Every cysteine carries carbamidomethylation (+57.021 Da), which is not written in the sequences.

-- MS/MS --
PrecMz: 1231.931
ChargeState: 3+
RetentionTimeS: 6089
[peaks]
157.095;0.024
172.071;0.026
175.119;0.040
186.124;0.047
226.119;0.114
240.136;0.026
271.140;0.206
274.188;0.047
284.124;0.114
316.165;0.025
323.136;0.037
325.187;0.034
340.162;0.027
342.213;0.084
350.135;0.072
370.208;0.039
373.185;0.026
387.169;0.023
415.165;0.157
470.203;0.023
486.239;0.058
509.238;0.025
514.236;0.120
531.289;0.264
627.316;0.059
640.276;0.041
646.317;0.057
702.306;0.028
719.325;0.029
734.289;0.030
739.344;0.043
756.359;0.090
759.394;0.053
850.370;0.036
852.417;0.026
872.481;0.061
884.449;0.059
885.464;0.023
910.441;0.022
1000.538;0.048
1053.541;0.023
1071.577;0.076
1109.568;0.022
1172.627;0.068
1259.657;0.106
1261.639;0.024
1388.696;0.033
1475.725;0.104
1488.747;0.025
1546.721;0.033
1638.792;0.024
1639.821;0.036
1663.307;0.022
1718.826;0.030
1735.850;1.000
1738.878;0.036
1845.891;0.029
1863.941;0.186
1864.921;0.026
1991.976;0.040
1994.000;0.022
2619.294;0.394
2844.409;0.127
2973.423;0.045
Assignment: VGNVSFDMPQPGEMVLEKPYSESTAQLIDQEVR
Chance of being right: 99%
Mods: none; Molecular formula: C160H253N41O55S2; Calculated monoisotopic mass: 3692.7702 Da; Share of listed intensity explained: 80%; Bond coverage: 22 of 32; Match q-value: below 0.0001; From protein: AAA+ ATPase domain-containing protein (g.14265, A0A1B6FTN4); Location: 376-408; Measured neutral mass: 3692.771 Da; Order not fixed by the main ion series: V1-G2, S5-M8, P9-Q10, G12-V15, L16-E17, Q30-E31
Fragment matches: 175.119 is y1, 274.188 is y2, 531.289 is y4, 646.317 is y5, 759.394 is y6, 872.481 is y7, 1000.538 is y8, 1071.577 is y9, 1172.627 is y10, 1259.657 is y11, 1388.696 is y12, 1475.725 is y13, 1638.792 is y14, 1735.850 is y15, 1863.941 is y16, 1053.541 is y18^2, 1261.639 is y22^2, 2619.294 is y23, 2844.409 is y25, 157.095 is b2, 271.140 is b3, 370.208 is b4, 850.370 is b8, 1718.826 is y15-17, 702.306 is b7-17, 342.213 is a4, 172.071 is int GN, 226.119 is int PQ, 284.124 is int PGE, 350.135 is int SFD, 415.165 is int PGEM, 509.238 is int PQPGE, 514.236 is int PGEMV, 627.316 is int PGEMVL, 640.276 is int PQPGEM

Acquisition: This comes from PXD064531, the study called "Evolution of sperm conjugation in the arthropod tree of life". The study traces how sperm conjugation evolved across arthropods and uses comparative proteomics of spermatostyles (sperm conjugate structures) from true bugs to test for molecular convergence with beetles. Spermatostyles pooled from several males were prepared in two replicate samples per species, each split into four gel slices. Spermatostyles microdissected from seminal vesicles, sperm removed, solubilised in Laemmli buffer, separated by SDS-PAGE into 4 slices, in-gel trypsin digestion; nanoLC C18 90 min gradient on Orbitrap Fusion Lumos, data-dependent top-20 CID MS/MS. Sample conditions: organism: Cuerna striata; material: spermatostyles (pooled from several males); extract: SDS-PAGE gel slice, in-gel tryptic digest; fraction: gel slice 2. Peptides were produced with trypsin as the protease. Which instrument? Orbitrap Fusion Lumos.